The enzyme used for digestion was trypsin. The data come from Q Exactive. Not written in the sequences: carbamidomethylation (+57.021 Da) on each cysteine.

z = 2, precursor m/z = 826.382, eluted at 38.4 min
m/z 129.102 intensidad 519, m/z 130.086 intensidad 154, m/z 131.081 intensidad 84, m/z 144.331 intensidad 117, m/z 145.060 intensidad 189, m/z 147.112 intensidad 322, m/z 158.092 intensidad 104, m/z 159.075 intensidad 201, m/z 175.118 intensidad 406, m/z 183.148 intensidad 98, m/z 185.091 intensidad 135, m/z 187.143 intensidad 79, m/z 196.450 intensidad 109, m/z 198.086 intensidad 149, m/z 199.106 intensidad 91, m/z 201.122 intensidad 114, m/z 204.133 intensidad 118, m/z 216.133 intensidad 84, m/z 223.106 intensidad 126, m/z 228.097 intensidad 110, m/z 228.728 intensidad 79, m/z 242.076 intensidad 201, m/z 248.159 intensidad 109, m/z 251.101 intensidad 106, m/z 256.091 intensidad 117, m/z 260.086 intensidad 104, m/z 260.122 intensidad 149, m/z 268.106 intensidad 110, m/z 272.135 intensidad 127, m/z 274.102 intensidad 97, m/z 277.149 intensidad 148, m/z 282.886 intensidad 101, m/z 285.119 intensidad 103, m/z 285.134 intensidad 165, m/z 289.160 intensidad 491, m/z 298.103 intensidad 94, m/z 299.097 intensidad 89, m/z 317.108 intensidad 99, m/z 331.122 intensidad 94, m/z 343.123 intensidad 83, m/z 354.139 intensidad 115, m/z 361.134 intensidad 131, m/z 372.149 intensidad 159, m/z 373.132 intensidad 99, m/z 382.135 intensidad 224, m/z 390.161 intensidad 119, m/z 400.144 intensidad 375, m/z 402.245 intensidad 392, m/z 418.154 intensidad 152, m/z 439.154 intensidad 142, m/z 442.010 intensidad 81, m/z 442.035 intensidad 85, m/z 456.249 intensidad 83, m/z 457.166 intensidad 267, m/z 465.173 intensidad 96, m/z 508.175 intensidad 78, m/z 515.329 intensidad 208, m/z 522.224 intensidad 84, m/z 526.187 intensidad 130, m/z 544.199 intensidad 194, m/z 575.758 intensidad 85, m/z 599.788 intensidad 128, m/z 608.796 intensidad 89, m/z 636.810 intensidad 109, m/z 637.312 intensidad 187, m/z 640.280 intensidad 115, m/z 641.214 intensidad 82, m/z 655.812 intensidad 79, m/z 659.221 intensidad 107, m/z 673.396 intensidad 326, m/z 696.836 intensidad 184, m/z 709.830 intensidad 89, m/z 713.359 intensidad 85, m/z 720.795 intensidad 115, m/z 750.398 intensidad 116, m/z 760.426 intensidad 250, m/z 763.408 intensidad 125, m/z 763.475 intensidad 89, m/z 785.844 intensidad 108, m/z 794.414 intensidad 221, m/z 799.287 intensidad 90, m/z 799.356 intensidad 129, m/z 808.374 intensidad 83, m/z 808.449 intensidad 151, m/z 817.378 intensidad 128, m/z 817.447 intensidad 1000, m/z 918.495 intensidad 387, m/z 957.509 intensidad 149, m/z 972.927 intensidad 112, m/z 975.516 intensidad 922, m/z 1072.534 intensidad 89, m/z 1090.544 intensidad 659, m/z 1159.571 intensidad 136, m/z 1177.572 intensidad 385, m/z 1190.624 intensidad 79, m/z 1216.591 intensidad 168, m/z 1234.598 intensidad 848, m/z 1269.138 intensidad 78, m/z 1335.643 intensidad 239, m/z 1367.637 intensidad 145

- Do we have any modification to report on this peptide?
  Negative.

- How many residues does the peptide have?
  The peptide is 18 residues long.

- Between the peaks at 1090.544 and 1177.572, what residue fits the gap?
  gap=87.028; residue=serine (S); residue mass=87.032

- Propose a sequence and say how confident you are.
  GSDGTGSDGTGSGTLLNR [firm]

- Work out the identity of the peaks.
  int. GT-CO = 131.081, b2 = 145.060, y1-NH3 = 158.092, int. GT = 159.075, y1 = 175.118, b3-H2O = 242.076, int. DGT-H2O = 256.091, b3 = 260.086, y2-NH3 = 272.135, int. DGT = 274.102, y2 = 289.160, b4-H2O = 299.097, b4 = 317.108, int. DGTG = 331.122, int. SDGT = 361.134, a5 = 390.161, b5-H2O = 400.144, y3 = 402.245, b5 = 418.154, b6-H2O = 457.166, y4 = 515.329, b7-H2O = 544.199, y13-H2O++ = 608.796, b8-H2O = 659.221, y6 = 673.396, y15++ = 696.836, y7 = 760.426, y8 = 817.447, y9 = 918.495, y10-H2O = 957.509, y10 = 975.516, y11-H2O = 1072.534, y11 = 1090.544, y12-H2O = 1159.571, y12 = 1177.572, y13-H2O = 1216.591, y13 = 1234.598, y14 = 1335.643